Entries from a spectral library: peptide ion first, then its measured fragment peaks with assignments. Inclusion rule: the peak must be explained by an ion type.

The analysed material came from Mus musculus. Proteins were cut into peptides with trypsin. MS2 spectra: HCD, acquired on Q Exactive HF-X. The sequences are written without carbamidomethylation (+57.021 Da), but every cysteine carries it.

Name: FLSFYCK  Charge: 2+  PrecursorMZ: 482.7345
120.081 : 100 [immonium F]
129.103 : 51 [y1-H2O]
233.166 : 41 [a2]
704.305 : 36 [y5]
136.076 : 34 [immonium Y]
307.145 : 18 [y2]
147.113 : 17 [y1]
470.209 : 12 [y3]
133.043 : 8 [immonium C(cam)]
261.159 : 7 [b2]
130.086 : 6 [y1-NH3]
817.397 : 6 [y6]
Match confidence: high, 95%

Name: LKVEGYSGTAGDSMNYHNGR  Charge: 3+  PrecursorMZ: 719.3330
242.186 : 100 [b2]
483.243 : 70 [y4]
957.910 : 68 [y18^2+]
843.852 : 54 [y16^2+]
346.183 : 54 [y3]
760.351 : 52 [y6]
341.255 : 50 [b3]
908.379 : 50 [y17^2+]
733.808 : 49 [y14^2+]
1150.471 : 47 [y10]
136.076 : 46 [immonium Y]
646.307 : 43 [y5]
978.423 : 40 [y8]
489.715 : 31 [y8^2+]
1221.511 : 28 [y11]
110.072 : 24 [immonium H]
232.141 : 22 [y2]
1178.566 : 21 [b12]
244.092 : 21 [internal AGD]
713.339 : 20 [p-H2O^3+]
899.870 : 19 [y17-NH3^2+]
713.654 : 17 [p-NH3^3+]
175.118 : 16 [y1]
1093.443 : 15 [y9]
242.123 : 14 [y4^2+]
575.732 : 13 [y10^2+]
470.291 : 13 [b4]
380.675 : 13 [y6^2+]
Match confidence: very high, 99%